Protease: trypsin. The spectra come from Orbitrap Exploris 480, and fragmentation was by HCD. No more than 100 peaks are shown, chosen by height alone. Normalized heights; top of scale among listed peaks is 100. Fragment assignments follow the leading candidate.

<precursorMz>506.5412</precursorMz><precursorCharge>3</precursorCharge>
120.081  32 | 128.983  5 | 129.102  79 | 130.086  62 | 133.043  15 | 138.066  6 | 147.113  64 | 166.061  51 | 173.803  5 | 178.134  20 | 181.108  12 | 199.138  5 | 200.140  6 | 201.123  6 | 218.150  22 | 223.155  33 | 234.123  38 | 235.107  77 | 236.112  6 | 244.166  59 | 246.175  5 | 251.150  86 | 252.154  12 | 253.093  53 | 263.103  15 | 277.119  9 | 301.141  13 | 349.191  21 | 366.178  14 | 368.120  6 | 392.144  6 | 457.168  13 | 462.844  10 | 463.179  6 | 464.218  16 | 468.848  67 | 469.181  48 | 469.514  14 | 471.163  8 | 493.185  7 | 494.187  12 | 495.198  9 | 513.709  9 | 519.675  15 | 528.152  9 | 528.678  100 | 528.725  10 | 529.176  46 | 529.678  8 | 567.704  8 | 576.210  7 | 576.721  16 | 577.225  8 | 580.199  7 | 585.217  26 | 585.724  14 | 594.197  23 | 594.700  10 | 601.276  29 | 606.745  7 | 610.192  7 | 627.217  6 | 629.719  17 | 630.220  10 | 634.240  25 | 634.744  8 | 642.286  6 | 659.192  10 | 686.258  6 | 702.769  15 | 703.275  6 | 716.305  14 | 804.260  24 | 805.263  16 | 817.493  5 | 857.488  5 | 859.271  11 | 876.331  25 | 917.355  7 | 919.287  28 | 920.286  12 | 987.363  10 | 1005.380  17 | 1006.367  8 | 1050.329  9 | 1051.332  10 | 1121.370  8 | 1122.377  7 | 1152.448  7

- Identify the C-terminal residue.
  It is lysine (K).

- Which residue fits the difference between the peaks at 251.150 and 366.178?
  Delta = 115.028; match: aspartate (D) (residue mass 115.027).

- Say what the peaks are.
  y1 147.11, y2 218.15, y3 349.19, y4 464.22, y5 601.28, y5^2+ 301.14, y6 716.31, y7 876.33, y8 1005.38, y9 1152.45, y9^2+ 576.72, y10^2+ 634.24, y11^2+ 702.77, y11^3+ 468.85, b2 251.15, b3 366.18, b5 642.29, b7 917.36, b9^2+ 585.22, b11^2+ 686.26, y1-H2O 129.10, y1-NH3 130.09, y2-H2O 200.14, y2-NH3 201.12, y8-H2O 987.36, y8-H2O^2+ 494.19, b9-H2O^2+ 576.21, a2 223.16, int(DHD) 368.12, int(DFE) 392.14, int(C(cam)DHD) 528.15, imm F 120.08, imm C(cam) 133.04, b2 isotope 252.15, y11^3+ isotope 469.18, y11^3+ 2nd isotope 469.51, y9^2+ isotope 577.23, b9^2+ isotope 585.72, y10^2+ isotope 634.74, y11^2+ isotope 703.28

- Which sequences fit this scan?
  LHDFEC(cam)DHDMAK
Confidence in the match: 99%
Other candidates: none